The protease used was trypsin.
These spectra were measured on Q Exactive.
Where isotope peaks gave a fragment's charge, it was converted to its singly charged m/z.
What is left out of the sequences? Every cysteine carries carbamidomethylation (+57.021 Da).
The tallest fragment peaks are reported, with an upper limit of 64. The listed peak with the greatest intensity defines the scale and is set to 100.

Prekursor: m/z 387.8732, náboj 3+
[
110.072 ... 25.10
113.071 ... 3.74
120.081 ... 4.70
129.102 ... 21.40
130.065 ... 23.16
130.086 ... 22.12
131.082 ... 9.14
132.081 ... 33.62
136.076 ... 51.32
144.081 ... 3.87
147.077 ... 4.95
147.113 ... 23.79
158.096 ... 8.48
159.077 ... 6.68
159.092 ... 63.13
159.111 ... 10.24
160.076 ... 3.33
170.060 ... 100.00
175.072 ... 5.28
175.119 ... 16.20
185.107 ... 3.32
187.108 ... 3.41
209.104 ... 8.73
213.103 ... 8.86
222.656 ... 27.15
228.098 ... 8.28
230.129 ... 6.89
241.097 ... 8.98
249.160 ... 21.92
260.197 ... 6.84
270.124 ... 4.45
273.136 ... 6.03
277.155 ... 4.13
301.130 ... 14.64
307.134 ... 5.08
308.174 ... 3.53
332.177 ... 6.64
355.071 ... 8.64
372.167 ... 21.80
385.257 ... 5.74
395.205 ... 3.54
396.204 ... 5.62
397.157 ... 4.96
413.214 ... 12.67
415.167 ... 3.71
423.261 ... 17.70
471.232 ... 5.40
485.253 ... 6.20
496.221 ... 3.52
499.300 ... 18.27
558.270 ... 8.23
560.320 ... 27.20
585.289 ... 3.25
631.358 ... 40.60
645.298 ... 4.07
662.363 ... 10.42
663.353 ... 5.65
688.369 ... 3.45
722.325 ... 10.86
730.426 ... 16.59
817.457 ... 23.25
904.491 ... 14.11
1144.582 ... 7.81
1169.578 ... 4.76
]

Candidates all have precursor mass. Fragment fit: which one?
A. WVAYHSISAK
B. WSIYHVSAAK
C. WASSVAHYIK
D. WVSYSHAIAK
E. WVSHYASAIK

It's C: WASSVAHYIK. Matching b and y ions: 1 for A, 1 for B, 8 for C, 1 for D and 2 for E.

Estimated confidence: firm, 99%
Fragment assignments: 159.092 is W immonium, 136.076 is Y immonium, 631.358 is y(5), 560.320 is y(4), 110.072 is H immonium, 147.113 is y(1), 817.457 is y(7), 130.086 is y(1)-NH3, 372.167 is internal AHY, 129.102 is y(1)-H2O, 423.261 is y(3), 730.426 is y(6), 904.491 is y(8), 230.129 is a(2), 260.197 is y(2), 485.253 is internal AHYI, 471.232 is internal VAHY, 395.205 is internal SVAH, 308.174 is internal VAH